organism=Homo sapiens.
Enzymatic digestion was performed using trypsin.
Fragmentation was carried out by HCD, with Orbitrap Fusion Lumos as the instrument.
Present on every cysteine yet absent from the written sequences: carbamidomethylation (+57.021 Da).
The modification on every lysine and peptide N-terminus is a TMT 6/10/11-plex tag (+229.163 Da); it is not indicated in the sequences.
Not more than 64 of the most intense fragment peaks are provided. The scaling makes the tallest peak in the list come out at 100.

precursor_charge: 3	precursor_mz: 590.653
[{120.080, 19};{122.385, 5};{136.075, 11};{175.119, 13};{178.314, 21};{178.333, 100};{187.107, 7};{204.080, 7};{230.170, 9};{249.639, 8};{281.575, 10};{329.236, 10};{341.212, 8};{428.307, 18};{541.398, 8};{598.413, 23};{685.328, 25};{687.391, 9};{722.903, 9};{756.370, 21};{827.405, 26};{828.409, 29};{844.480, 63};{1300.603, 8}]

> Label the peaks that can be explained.
175.12 [y1], 685.33 [y5], 756.37 [y6], 827.41 [y7], 329.24 [b1], 428.31 [b2], 541.40 [b3], 598.41 [b4], 844.48 [b6], 120.08 [imm. F], 230.17 [cleaved tag]

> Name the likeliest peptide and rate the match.
VVIGMDVAASEFFR [almost certain, 99%]

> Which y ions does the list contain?
y1, y5, y6 and y7.